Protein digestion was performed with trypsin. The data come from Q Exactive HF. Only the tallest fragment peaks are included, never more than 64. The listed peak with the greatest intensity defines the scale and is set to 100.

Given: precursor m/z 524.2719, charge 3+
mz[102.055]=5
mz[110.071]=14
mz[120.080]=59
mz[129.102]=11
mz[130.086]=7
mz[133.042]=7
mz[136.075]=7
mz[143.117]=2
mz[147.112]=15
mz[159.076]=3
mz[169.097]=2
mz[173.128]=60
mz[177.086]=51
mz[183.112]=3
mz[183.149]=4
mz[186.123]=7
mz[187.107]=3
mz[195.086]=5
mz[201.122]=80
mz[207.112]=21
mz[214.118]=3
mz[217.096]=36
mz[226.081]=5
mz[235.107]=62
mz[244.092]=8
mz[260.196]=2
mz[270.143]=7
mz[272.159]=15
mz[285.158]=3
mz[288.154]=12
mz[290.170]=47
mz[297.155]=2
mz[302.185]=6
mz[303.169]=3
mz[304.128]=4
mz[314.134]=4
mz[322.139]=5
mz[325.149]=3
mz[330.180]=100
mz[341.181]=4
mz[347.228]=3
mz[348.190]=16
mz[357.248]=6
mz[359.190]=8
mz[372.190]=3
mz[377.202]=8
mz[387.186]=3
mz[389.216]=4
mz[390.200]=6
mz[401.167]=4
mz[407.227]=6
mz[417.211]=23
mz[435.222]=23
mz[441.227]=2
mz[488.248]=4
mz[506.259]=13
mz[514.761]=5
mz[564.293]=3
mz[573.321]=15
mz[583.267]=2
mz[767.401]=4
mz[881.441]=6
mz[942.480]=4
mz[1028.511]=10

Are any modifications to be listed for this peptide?
No reportable modification.

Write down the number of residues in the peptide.
The peptide has 14 residues.

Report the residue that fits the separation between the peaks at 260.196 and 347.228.
Gap 87.032: serine (S), residue mass 87.032.

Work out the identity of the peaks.
mz,ion
102.055,immonium E
110.071,immonium H
120.080,immonium F
129.102,y_1-H2O
130.086,y_1-NH3
147.112,y_1
173.128,a_2
183.112,b_2-H2O
201.122,b_2
260.196,y_2
314.134,int PES
347.228,y_3
441.227,y_8²⁺
514.761,y_9²⁺
564.293,y_10²⁺
573.321,y_5
767.401,y_7
881.441,y_8
1028.511,y_9

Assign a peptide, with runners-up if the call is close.
SLENVFNGHPESLK
Estimated confidence: fairly confident, 90%

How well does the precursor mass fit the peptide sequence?
Taking 524.2669 as the calculated m/z, the error equals +9.6 ppm.

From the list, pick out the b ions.
b2.

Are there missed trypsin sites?
No missed sites.

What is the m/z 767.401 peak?
What appears at m/z 767.401 is y_7, namely the last 7 residues (GHPESLK), charge 1+.